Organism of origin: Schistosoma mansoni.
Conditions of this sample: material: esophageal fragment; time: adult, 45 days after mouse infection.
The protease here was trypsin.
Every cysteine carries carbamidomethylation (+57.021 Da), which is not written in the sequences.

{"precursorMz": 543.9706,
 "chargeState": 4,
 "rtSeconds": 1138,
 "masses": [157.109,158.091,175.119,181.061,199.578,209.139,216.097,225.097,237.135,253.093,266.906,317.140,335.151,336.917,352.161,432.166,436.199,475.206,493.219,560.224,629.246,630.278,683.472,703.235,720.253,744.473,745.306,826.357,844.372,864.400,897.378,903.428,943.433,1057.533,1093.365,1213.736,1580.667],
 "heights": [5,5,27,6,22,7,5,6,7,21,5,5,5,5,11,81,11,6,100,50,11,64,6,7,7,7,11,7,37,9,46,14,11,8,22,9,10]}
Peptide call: RCDQCEEDHVVDHGTCR (prob. 0.99)
Precursor error: +0.1 ppm
Matched intensity: 76%
Cleavages seen: 13 of 16
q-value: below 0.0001
Protein: Laminin subunit alpha-1 (A0A5K4FDV5)
Protein positions: 1842-1858
Observed mass: 2171.853 Da
Matched peaks: y1-H2O at 157.109; y1-NH3 at 158.091; y1 at 175.119; internal HV-CO at 209.139; internal DH-CO at 225.097; internal HV at 237.135; internal DH at 253.093; b2 at 317.140; y2 at 335.151; internal DHV at 352.161; b3 at 432.166; y3 at 436.199; y4-H2O at 475.206; y4 at 493.219; b4 at 560.224; y5 at 630.278; b5-NH3 at 703.235; b5 at 720.253; y6 at 745.306; y7-H2O at 826.357; y7 at 844.372; y8 at 943.433; b8 at 1093.365